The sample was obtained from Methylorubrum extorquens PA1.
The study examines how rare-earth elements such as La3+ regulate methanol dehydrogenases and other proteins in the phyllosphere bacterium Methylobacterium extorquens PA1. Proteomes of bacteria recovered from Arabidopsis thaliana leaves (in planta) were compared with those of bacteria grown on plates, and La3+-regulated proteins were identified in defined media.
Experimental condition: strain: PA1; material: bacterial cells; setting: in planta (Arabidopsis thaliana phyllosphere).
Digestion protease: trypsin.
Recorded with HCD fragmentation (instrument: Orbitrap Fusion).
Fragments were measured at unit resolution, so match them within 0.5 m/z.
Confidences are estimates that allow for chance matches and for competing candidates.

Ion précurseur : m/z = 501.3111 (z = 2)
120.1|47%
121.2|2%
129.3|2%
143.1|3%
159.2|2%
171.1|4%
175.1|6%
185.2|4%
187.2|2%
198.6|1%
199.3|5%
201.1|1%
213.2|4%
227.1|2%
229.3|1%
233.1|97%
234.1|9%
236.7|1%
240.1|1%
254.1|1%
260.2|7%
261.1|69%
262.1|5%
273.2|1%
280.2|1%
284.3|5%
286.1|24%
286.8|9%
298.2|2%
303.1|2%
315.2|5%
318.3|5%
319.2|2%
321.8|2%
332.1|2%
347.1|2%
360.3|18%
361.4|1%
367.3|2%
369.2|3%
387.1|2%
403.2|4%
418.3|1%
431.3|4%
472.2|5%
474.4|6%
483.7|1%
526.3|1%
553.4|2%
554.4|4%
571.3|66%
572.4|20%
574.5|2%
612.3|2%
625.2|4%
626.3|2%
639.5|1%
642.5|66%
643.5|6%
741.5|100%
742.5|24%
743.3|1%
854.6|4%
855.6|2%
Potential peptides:
1) FLVAPSLVR | secure
Mods: none
Calculated mass: 1000.6070 Da
Error: +0.7 ppm
Share of listed intensity explained: 75%
Peak annotations: y7 (741.5) | a2 (233.1) | b2 (261.1) | y5 (571.3) | y6 (642.5) | y7 M+1 (742.5) | y5++ (286.1) | y5 M+1 (572.4) | b3 (360.3) | y6 M+1 (643.5) | y4 (474.4) | y1 (175.1) | y5-NH3 (554.4) | b4 (431.3) | y8 (854.6) | y3-H2O (369.2) | y6++ (321.8) | y8 M+1 (855.6) | b3 M+1 (361.4)